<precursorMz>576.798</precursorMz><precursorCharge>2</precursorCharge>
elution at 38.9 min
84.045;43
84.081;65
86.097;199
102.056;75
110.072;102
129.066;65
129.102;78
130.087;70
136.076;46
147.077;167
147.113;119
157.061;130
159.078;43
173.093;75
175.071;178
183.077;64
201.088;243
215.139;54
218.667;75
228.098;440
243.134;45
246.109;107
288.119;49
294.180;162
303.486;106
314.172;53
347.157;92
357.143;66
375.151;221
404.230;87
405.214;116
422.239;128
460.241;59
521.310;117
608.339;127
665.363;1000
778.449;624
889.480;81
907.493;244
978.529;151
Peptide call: SSAELGSVQFK
Confidence: near certain
Modifications: none | Theoretical neutral mass: 1151.5823 Da | Intensity explained: 92% | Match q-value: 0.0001 | From protein: Protein nessun dorma (nesd, Q9VIP0) | Taxon: Drosophila melanogaster | Order not fixed by the main ion series: none
Assigned peaks: 147.113 y1, 294.180 y2, 422.239 y3, 521.310 y4, 608.339 y5, 665.363 y6, 778.449 y7, 907.493 y8, 978.529 y9, 175.071 b2, 246.109 b3, 375.151 b4, 129.102 y1-H2O, 130.087 y1-NH3, 404.230 y3-H2O, 405.214 y3-NH3, 889.480 y8-H2O, 157.061 b2-H2O, 228.098 b3-H2O, 357.143 b4-H2O, 147.077 a2, 347.157 a4, 159.078 internal-SA, 173.093 internal-AE-CO, 183.077 internal-AE-H2O, 201.088 internal-AE, 215.139 internal-EL-CO, 243.134 internal-EL, 288.119 internal-SAE, 314.172 internal-AEL, 84.045 imm E-H2O, 84.081 imm K-NH3, 86.097 imm L/I, 102.056 imm E

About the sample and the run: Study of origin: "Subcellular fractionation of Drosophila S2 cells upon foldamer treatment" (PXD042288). Sample from Drosophila melanogaster. Conditions of this sample: material: cultured cells; medium: Schneider's Drosophila medium; time: 48 h. The protein sample was treated with trypsin for digestion. Spectra were acquired by HCD fragmentation; the instrument was Q Exactive HF.